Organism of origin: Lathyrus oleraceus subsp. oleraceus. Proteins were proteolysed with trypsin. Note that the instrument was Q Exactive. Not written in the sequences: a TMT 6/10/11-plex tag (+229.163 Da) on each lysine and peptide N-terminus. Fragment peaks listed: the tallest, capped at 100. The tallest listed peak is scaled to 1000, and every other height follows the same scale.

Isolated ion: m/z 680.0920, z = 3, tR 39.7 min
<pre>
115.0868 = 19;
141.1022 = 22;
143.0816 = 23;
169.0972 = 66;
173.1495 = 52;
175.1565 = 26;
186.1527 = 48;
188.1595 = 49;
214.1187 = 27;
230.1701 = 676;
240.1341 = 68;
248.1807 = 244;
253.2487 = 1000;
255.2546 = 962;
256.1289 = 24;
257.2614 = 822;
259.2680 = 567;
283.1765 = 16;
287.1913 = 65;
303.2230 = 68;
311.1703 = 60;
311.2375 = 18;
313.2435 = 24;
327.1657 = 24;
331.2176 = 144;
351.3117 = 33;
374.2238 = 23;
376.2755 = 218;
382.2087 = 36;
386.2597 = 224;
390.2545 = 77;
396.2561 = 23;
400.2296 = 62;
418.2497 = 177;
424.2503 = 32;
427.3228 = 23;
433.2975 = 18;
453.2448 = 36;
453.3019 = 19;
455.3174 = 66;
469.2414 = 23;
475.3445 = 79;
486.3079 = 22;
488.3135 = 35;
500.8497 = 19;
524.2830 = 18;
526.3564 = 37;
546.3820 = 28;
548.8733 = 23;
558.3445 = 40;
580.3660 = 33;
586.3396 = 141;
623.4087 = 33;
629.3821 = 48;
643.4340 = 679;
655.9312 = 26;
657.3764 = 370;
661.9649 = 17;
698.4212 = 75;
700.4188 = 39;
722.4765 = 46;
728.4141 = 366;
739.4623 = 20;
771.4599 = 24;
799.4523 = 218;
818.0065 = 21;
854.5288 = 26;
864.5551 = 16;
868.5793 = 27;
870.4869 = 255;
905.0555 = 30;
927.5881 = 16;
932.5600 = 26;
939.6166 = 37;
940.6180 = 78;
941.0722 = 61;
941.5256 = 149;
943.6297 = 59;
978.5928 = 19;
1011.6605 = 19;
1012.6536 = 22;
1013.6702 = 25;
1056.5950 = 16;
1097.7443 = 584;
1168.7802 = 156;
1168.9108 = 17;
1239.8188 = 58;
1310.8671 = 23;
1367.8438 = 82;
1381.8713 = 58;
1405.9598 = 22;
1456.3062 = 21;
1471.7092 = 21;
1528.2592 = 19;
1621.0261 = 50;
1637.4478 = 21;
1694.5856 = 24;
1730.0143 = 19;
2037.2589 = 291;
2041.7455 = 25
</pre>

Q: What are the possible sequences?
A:
* TSPAAAAAAPKPAVK (99%)

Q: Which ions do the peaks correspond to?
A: 643.4340 y4 | 230.1701 whole tag | 1097.7443 y6 | 657.3764 b5 | 728.4141 b6 | 870.4869 b8 | 376.2755 y1 | 799.4523 b7 | 418.2497 b2 | 1168.7802 y7 | 941.5256 b9 | 331.2176 b1 | 586.3396 b4 | 475.3445 y2 | 390.2545 a2 | 698.4212 b11++ | 240.1341 internal-PAA | 303.2230 a1 | 311.1703 internal-PAAA | 1239.8188 y8 | 1621.0261 y13 | 629.3821 a5 | 722.4765 internal-PKPAV | 558.3445 a4 | 700.4188 a6 | 526.3564 internal-APK | 453.2448 internal-PAAAAA | 382.2087 internal-PAAAA | 623.4087 internal-APKP | 546.3820 y3 | 214.1187 internal-AAA | 854.5288 y14++ | 655.9312 y9++ | 771.4599 a7 | 327.1657 internal-SPAA | 256.1289 internal-SPA | 1310.8671 y9 | 500.8497 y5++

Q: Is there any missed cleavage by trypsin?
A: Zero.

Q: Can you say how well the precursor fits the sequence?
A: Error in ppm: -0.6 (calculated m/z 680.0924).

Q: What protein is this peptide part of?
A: H15 domain-containing protein (KIW84_032098, A0A9D5AW65, Pisum sativum), residues 251 to 265.

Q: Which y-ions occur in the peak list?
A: y1, y2, y3, y4, y5, y6, y7, y8, y9, y13 and y14.